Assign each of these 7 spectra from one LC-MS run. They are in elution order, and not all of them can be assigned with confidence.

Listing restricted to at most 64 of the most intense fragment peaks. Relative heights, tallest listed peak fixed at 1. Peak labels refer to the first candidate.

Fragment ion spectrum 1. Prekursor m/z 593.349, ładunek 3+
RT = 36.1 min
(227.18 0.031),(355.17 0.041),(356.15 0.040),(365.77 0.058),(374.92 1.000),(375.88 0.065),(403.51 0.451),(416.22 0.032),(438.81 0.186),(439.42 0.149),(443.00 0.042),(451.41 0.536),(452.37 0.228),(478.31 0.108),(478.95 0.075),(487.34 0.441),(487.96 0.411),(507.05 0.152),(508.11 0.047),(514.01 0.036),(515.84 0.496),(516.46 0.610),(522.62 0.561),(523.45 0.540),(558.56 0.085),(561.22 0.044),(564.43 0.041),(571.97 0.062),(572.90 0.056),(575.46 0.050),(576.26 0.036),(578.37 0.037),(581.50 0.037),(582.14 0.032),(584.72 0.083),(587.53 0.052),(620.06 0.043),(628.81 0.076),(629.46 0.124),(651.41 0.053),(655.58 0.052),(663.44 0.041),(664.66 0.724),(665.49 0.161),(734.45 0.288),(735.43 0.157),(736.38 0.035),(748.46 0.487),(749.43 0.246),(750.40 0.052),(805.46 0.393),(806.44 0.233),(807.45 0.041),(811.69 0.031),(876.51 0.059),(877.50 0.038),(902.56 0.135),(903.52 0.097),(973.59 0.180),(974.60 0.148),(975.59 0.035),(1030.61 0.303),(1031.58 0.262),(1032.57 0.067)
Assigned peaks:
  374.92 y4++
  403.51 y5++
  438.81 y6++
  451.41 y1
  478.31 b7-H2O++
  487.34 b7++
  507.05 b8-H2O++
  515.84 b8++
  522.62 y8++ or y2
  558.56 y9++
  564.43 b9++
  628.81 b10++
  651.41 y3
  663.44 b3
  664.66 b11++
  734.45 b4
  735.43 b4 isotope
  748.46 y4
  749.43 y4 isotope
  805.46 y5
  806.44 y5 isotope
  876.51 y6
  877.50 y6 isotope
  902.56 b6
  903.52 b6 isotope
  973.59 b7
  1030.61 b8
Assignment: K(tmtpro)TEAPAAGPEAK(tmtpro)
Reliability: confident
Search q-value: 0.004 | Residues whose order the peaks leave open: K1-E3, P5-A6

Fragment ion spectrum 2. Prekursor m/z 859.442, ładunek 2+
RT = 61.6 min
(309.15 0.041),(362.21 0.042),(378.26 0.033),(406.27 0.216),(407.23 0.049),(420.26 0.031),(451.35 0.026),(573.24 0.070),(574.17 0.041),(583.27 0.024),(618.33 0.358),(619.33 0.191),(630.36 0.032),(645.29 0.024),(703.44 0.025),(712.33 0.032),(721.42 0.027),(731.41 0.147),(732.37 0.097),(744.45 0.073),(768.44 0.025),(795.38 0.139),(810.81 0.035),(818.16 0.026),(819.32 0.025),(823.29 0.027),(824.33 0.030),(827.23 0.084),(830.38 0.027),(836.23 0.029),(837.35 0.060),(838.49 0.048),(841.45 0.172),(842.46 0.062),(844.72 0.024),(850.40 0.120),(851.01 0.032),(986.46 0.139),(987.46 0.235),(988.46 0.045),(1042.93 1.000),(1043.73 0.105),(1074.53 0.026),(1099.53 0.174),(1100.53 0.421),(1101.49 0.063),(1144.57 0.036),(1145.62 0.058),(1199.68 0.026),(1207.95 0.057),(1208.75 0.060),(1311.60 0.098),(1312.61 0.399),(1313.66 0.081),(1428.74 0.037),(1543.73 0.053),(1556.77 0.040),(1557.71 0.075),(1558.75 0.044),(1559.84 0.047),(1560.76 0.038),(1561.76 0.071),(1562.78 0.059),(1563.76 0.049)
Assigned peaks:
  378.26 a1
  406.27 b1
  407.23 b1 isotope
  573.24 y5
  618.33 b3
  619.33 b3 isotope
  703.44 a4
  731.41 b4 or y7
  986.46 y10
  1099.53 y11
  1144.57 b9
  1311.60 y13
Assignment: (tmtpro)-TPDIPASSAPGEDR picked at isotope +1
Reliability: possible

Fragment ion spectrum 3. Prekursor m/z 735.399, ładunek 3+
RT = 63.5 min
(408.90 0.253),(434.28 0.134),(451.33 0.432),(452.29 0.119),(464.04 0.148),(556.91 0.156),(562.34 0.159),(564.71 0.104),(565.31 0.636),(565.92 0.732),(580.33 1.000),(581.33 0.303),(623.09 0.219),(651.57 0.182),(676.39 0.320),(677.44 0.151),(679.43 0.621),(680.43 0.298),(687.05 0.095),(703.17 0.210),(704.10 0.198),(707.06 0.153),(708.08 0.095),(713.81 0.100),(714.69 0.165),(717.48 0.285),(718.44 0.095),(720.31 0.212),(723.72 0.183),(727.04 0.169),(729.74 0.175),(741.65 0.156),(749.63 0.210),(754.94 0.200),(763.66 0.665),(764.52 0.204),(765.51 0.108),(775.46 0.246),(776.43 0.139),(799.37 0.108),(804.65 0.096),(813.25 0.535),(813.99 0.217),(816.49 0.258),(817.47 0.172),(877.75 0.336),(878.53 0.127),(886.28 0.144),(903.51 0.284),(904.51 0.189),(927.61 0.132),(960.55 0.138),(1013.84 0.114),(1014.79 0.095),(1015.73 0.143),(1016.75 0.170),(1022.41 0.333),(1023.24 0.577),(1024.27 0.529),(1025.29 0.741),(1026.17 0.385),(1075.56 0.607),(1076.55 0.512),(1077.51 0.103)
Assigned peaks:
  408.90 y4++
  434.28 b1
  451.33 y1
  452.29 y1 isotope
  562.34 y2-H2O
  565.31 y7++
  580.33 y2
  581.33 y2 isotope
  623.09 y8++
  651.57 y9++
  676.39 b3
  677.44 b3 isotope
  679.43 y3
  680.43 y3 isotope
  729.74 parent-H2O+++
  763.66 b11++
  775.46 b4
  776.43 b4 isotope
  813.25 b12++
  816.49 y4
  817.47 y4 isotope
  877.75 b13++
  903.51 b5
  904.51 b5 isotope
  960.55 b6
  1075.56 b7
  1076.55 b7 isotope
Assignment: (tmtpro)-ELEVQGN(deam)GQQHVEK(tmtpro)
Reliability: confident
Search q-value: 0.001 | Residues whose order the peaks leave open: L2-E3, G8-Q10

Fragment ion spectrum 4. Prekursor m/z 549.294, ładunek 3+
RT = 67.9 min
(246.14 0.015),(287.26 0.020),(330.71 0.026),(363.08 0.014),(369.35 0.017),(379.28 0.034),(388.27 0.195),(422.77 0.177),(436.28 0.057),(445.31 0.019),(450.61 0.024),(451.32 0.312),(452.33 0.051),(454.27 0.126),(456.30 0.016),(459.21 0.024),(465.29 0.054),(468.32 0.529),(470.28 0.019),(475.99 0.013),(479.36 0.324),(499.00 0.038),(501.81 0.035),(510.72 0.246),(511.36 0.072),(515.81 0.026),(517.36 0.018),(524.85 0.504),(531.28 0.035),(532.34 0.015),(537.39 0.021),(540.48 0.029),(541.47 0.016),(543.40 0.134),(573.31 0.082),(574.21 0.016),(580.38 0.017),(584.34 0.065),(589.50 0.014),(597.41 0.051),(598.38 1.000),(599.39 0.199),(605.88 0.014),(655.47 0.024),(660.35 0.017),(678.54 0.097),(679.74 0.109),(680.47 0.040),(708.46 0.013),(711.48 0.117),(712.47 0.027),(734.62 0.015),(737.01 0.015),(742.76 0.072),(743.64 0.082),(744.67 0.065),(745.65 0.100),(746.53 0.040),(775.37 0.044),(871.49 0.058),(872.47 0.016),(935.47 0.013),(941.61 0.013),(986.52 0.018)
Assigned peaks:
  287.26 b2++
  330.71 b3++
  379.28 b4-H2O++
  388.27 b4++
  451.32 y1
  452.33 y1 isotope
  459.21 b5-H2O++
  468.32 b5++
  515.81 b6-H2O++
  524.85 b6++
  537.39 y6++
  543.40 parent-H2O+++
  573.31 b2
  574.21 b2 isotope
  598.38 y2
  599.39 y2 isotope
  711.48 y3
  712.47 y3 isotope
  775.37 b4
  871.49 y4
  872.47 y4 isotope
  986.52 y5
Assignment: (tmtpro)-MHSDC(cam)IFK(tmtpro)
Reliability: confident
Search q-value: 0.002 | Residues whose order the peaks leave open: M1-H2

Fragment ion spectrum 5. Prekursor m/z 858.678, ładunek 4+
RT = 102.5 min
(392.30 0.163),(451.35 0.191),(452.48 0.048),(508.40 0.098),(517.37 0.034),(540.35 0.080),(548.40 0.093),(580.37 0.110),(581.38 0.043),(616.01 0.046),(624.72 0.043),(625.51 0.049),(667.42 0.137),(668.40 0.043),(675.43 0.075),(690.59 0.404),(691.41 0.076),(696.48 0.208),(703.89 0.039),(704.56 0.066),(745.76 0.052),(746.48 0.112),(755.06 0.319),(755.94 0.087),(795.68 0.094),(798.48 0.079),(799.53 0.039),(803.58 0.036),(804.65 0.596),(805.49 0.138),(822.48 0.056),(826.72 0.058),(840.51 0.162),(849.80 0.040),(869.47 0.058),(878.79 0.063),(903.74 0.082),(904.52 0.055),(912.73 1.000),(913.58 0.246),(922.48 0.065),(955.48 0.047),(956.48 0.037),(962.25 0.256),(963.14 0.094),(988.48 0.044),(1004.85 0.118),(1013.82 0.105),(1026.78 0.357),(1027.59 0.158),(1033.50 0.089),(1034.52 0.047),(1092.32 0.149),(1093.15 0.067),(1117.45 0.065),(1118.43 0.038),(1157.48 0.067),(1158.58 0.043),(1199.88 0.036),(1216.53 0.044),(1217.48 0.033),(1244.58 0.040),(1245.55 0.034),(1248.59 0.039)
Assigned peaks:
  392.30 b1
  451.35 y1
  452.48 y1 isotope
  548.40 y7++
  580.37 y2
  581.38 y2 isotope
  667.42 y3
  668.40 y3 isotope
  675.43 b4
  690.59 b11++
  746.48 b5
  755.06 b12++
  795.68 b13-H2O++
  798.48 y4
  799.53 y4 isotope
  803.58 b6
  804.65 b13++
  869.47 y5
  903.74 b15++ or y14-H2O++
  912.73 y14++
  962.25 y15++
  1026.78 y16++
  1033.50 b8
  1034.52 b8 isotope
  1092.32 y17++
  1248.59 b10
Assignment: (tmtpro)-SPGEAGTESQMEVPTEQESGLIAMSEK(tmtpro) picked at isotope +1
Reliability: confident
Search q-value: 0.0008 | Residues whose order the peaks leave open: P2-E4, T7-E8, S9-Q10, P14-G20

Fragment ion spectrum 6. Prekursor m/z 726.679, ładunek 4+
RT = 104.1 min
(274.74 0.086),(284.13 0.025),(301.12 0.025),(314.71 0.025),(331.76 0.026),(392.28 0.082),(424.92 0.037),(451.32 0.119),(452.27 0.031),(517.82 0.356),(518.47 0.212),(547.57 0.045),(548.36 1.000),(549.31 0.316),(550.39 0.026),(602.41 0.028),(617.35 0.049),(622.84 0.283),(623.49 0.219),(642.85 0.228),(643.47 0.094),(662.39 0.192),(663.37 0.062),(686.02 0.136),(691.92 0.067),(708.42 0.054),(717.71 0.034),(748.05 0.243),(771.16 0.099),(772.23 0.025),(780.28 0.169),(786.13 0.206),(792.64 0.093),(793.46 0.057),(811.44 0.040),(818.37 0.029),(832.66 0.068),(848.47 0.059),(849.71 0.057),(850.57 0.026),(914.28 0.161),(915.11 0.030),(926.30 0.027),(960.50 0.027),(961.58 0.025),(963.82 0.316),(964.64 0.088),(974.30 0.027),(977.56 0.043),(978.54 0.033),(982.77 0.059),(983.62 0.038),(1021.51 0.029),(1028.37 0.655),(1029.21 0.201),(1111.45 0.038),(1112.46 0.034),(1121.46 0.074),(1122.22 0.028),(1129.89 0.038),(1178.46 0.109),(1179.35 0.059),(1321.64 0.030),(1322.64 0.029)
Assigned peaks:
  274.74 y2++
  331.76 y3++
  392.28 b1
  424.92 y4++
  451.32 y1
  452.27 y1 isotope
  517.82 b4++
  548.36 y2
  549.31 y2 isotope
  602.41 b3
  622.84 b6++
  662.39 y3
  663.37 y3 isotope
  792.64 b9++
  848.47 y4
  914.28 b11++
  960.50 y5-NH3
  963.82 b12++
  977.56 y5
  978.54 y5 isotope
  1028.37 b13++
  1178.46 b15++
Assignment: (tmtpro)-SPLK(tmtpro)PLPLEDQVEWNPK(tmtpro) picked at isotope +1
Reliability: confident
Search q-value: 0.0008 | Residues whose order the peaks leave open: P2-L3, P5-L6, P7-E9, D10-Q11

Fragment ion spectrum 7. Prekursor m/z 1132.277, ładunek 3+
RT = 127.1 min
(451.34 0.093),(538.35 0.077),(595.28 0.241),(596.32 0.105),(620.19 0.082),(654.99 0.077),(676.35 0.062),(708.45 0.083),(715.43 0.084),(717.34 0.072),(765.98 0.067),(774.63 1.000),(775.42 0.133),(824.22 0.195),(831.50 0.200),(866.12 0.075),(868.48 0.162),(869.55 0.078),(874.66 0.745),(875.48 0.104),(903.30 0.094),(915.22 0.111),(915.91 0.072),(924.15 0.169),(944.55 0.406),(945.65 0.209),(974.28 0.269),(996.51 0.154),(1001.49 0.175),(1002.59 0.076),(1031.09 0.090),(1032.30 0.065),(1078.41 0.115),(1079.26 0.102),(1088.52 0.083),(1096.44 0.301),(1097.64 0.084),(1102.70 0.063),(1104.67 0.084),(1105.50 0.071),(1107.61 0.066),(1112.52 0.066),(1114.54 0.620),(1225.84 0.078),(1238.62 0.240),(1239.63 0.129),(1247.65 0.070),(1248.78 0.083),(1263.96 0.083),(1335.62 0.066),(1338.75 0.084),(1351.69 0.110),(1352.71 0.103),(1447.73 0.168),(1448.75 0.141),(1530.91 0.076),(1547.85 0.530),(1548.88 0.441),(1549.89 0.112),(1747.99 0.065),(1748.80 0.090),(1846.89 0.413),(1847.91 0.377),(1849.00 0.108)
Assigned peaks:
  451.34 y1
  538.35 y2
  595.28 y3
  596.32 y3 isotope
  676.35 y9++
  708.45 y4
  717.34 b4
  774.63 y11++
  824.22 y12++
  831.50 b5
  868.48 y5
  869.55 y5 isotope
  874.66 b14++
  915.22 b15-H2O++
  924.15 b15++
  944.55 b6
  974.28 y15++
  996.51 y6
  1001.49 b7
  1002.59 b7 isotope
  1078.41 b18++
  1104.67 a8
  1107.61 y7-NH3
  1114.54 b8-H2O
  1225.84 y20++
  1238.62 y8
  1239.63 y8 isotope
  1247.65 b9
  1263.96 b21++
  1351.69 y9
  1352.71 y9 isotope
  1447.73 b11
  1448.75 b11 isotope
  1530.91 y11-NH3
  1547.85 y11
  1548.88 y11 isotope
  1747.99 b14
  1846.89 b15
  1847.91 b15 isotope
Assignment: (tmtpro)-LGELNIGMDSLGNEVPVLNQQC(cam)LGSK(tmtpro) picked at isotope +1
Reliability: probable
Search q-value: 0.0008 | Residues whose order the peaks leave open: L1-L4, M8-D9, S10-L11, G12-E14, P16-V17, N19-Q20

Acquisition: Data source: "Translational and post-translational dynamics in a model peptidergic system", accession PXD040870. Taxon: Rattus norvegicus. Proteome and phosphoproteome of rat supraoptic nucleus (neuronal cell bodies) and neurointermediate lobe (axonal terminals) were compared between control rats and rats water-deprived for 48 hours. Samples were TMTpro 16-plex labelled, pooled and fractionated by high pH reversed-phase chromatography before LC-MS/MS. Conditions of this sample: strain: Sprague Dawley; material: supraoptic nucleus (neuronal cell bodies); group: treatments mixed within TMT plex: control and 48 h water deprivation; fraction: 13. The proteins were cleaved with trypsin. MS instrument: Orbitrap Fusion Lumos | fragmentation: CID. MS2 resolution: low (0.5 m/z tolerance).